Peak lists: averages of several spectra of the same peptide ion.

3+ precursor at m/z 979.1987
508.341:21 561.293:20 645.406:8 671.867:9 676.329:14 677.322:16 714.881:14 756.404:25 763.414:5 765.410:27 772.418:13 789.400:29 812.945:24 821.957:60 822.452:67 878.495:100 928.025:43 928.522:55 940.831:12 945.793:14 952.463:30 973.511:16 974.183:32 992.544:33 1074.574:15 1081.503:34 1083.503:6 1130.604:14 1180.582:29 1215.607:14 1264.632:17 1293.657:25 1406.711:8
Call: VPVLVHDGKPVAESTIIVEYIDEVWK
Probability correct: 90%
Chemical formula: C137H215N31O40; Calculated mass: 2934.5743 Da; Bond coverage: 11 of 25; Taxon: Zea mays; Order not shown by the fragments: V1-V5, D7-S14, E23-K26
Fragment assignments:
508.341 21 b5
561.293 20 y4
645.406 8 b6
671.867 9 unassigned
676.329 14 y5
677.322 16 unassigned
714.881 14 b14++
756.404 25 b15-H2O++
763.414 5 unassigned
765.410 27 b15++
772.418 13 unassigned
789.400 29 y6
812.945 24 b16-H2O++
821.957 60 b16++
822.452 67 b16++ isotope
878.495 100 b17++
928.025 43 b18++
928.522 55 b9-NH3
940.831 12 unassigned
945.793 14 unassigned
952.463 30 y7
973.511 16 parent-NH3+++
974.183 32 unassigned
992.544 33 b19++
1074.574 15 unassigned
1081.503 34 y8
1083.503 6 unassigned
1130.604 14 b21++
1180.582 29 y9
1215.607 14 unassigned
1264.632 17 unassigned
1293.657 25 y10
1406.711 8 y11

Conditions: The origin of the sample is Zea mays. Method used for fragmentation: CID.